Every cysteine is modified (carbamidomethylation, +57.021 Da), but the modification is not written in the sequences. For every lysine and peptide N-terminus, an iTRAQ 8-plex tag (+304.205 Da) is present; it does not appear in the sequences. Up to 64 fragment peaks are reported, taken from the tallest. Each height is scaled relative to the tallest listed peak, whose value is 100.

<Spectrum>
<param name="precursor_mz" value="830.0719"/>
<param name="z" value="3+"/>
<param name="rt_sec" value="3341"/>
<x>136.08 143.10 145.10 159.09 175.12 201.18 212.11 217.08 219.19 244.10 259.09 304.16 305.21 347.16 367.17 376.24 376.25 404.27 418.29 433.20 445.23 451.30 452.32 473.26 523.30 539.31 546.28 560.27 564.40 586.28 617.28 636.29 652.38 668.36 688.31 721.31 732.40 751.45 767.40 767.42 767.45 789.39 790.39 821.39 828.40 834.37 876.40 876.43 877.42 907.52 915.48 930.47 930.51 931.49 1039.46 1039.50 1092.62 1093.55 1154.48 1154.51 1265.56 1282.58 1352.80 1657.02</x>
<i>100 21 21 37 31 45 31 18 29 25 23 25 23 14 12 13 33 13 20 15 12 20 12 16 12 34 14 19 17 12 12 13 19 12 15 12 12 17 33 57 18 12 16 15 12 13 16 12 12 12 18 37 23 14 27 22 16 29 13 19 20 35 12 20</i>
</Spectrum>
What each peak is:
mz,ion
136.08,imm Y
767.42,b4+
159.09,imm W
930.47,b5+
1282.58,y10+
539.31,b2+
376.25,b1+
175.12,y1+
1093.55,b6+
304.16,y2+
305.21,whole tag
1039.50,y8+
1265.56,y10-NH3+
1154.51,y9+
433.20,y3+
546.28,y4+
789.39,y6+
876.43,y7+
Putative IDs:
- AYLDYYLQDYSGWLEER (near certain, 99%)
Modifications: only the fixed ones; Elemental formula: C109[13C]7H162N25[15N]O35; Theoretical neutral mass: 2487.1901 Da; Mass error: +1.5 ppm; Share of listed intensity explained: 41%; Bonds covered: 14 of 16; Order taken from the database: L3-D4, G12-W13

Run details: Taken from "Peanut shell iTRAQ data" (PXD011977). organism=Arachis hypogaea. Recorded for this sample: run type: fraction series; material: shell; extract: high-pH reversed-phase peptide fraction; itraq channels: mixed treatment conditions. The digestion used trypsin. Acquisition was done on TripleTOF 5600.